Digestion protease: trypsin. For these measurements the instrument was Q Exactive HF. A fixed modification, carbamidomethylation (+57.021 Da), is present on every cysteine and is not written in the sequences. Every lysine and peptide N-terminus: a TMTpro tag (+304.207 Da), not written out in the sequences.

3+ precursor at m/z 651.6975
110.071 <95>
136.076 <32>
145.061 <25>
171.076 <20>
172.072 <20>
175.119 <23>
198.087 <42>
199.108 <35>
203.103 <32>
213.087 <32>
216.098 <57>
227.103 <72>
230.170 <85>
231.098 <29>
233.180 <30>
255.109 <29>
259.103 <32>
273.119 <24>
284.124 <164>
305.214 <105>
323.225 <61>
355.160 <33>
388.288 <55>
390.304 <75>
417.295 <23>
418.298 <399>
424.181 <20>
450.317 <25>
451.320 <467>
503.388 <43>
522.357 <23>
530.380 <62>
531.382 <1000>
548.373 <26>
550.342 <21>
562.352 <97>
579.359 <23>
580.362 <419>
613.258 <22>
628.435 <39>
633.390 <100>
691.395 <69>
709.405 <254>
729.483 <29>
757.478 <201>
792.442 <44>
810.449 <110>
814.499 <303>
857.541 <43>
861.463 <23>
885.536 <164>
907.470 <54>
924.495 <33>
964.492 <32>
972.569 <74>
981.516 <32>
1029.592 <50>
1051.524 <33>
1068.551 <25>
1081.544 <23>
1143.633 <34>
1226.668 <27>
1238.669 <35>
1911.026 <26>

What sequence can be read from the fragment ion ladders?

The neutral mass of the precursor (m/z 651.6975, 3+) is 1952.071 Da.

For the y series, read from the C-terminus and start from water plus a proton (19.018):
y1 451.320: +432.302 = K(+304.21)
y2 580.362: +129.042 = E
y3 709.405: +129.043 = E
y4 810.449: +101.044 = T
y5 924.495: +114.046 = N
y6 981.516: +57.021 = G
y7 1068.551: +87.035 = S
Mass difference, last y ion to MH+: 884.53 = a gap, not read here

b ions, from the N-terminus, starting at a proton (1.007):
b1 418.298: +417.291 = L/I with the terminal +304.21
b2 531.382: +113.084 = L/I
b3 628.435: +97.053 = P
b4 757.478: +129.043 = E
b5 814.499: +57.021 = G
b6 885.536: +71.037 = A
b7 972.569: +87.033 = S
b8 1029.592: +57.023 = G
b9 1143.633: +114.041 = N

IIPEGASGNTEEK, calculated mass 1952.071 Da, is the peptide that was matched. The steps do not tell L from I, so the letters chosen there are not shown by the ladders.

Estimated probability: 99%
Explained peaks: {"int SG": 145.061, "int GN": 172.072, "int NT-18": 198.087, "int PE-28": 199.108, "int TE-28": 203.103, "int TE-18": 213.087, "int NT": 216.098, "int PE": 227.103, "int TE": 231.098, "int GNT-18": 255.109, "int SGN": 259.103, "int GNT": 273.119, "int PEG": 284.124, "cleaved tag": 305.214, "int PEGA": 355.160, "a1": 390.304, "b1": 418.298, "y1": 451.320, "a2": 503.388, "b2": 531.382, "y2-18": 562.352, "y2": 580.362, "b3": 628.435, "y3-18": 691.395, "y3": 709.405, "a4": 729.483, "b4": 757.478, "y4-18": 792.442, "y4": 810.449, "b5": 814.499, "a6": 857.541, "b6": 885.536, "y5-17": 907.470, "y5": 924.495, "y6-17": 964.492, "b7": 972.569, "y6": 981.516, "b8": 1029.592, "y7-17": 1051.524, "y7": 1068.551, "b9": 1143.633, "b10-18": 1226.668}